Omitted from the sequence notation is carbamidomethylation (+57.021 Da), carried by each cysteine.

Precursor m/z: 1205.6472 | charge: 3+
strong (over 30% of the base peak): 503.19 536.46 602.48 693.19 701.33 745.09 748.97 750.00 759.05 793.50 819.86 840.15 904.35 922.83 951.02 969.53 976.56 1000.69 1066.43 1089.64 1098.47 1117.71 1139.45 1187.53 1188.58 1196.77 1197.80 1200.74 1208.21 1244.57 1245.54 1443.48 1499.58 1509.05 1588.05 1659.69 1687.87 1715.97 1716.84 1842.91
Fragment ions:
602.48 b11 2+
701.33 b13 2+
793.50 b15 2+
922.83 y18 2+
951.02 y19 2+
976.56 b9
1089.64 b10
1117.71 y10
1188.58 y11
1659.69 y16
Assignment: RKPVLPALTINPTIAEGPSPTSEGASEANLVDLQ[Deamidated]K [low] / RKPVLPALTINPTIAEGPSPTSEGASEAN[Deamidated]LVDLQK [very low]
The fragments leave the site open.
Observed mass: 3613.920 Da

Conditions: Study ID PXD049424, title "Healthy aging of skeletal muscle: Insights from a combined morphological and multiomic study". The specimen is from Homo sapiens. The peptides come from proteins digested with trypsin. Measured on Orbitrap Fusion Lumos (HCD). Fragments were measured at unit resolution, so match them within 0.5 m/z.